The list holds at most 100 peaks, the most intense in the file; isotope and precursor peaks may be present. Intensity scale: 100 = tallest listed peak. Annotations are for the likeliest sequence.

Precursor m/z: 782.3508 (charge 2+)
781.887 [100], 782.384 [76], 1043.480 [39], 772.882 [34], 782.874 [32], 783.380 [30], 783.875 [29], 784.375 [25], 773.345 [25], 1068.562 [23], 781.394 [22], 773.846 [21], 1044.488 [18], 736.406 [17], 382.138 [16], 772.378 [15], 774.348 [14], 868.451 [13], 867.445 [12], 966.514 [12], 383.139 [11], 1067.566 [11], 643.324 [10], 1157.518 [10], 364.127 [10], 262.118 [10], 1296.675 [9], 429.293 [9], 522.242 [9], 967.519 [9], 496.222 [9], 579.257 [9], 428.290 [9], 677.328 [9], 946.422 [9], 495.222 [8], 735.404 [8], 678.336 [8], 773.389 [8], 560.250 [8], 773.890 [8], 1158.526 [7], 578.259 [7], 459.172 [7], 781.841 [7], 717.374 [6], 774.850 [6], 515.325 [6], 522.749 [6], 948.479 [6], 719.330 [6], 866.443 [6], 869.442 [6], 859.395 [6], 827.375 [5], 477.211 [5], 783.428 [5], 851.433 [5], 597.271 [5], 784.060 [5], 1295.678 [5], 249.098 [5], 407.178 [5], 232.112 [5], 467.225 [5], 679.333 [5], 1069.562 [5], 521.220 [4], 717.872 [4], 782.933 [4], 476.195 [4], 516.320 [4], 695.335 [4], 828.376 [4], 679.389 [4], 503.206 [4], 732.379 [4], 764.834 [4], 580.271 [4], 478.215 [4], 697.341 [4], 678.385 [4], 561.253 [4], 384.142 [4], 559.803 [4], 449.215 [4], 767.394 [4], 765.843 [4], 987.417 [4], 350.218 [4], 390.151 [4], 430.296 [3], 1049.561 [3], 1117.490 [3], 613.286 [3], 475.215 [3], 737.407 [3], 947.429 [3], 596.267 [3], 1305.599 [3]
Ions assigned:
y5	643.324
y6 +E	772.378
y7 +S	859.395
y8 +S	946.422
y9 +P	1043.480
y9++	522.242
y10 +N	1157.518
y10++	579.257
b3 +QMF	407.178
b4 +N	521.220
b3-NH3	390.151
b4-H2O	503.206
a2	232.112
prec-H2O++	773.345
prec-H2O++ 13C	773.846
prec-H2O++ 13C2	774.348
prec-H2O++ 13C3	774.850
y8 13C	947.429
y9 13C	1044.488
y10 13C	1158.526
Suggested sequence: QMFNPSSEYFASR (0.99)
Calculated mass: 1562.6824 Da; Precursor error: +3.0 ppm; Bonds covered: 6 of 12; Residues whose order the peaks leave open: Q1-F3, Y9-R13
Probably co-isolated: EHDITVMGYSPLAK, charge 2, m/z 780.89; its peaks: b3 382.138, y4 428.290, b4 495.222, b5 596.267, y6 678.385, b6 695.335, y7 735.404, y8 866.443

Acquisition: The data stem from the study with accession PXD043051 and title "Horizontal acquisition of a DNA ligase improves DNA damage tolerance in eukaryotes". Sampled organism(s): Adineta vaga. Recorded for this sample: material: whole animal soluble protein extract. The digest was prepared with trypsin. The experiment used timsTOF Pro as its mass spectrometer.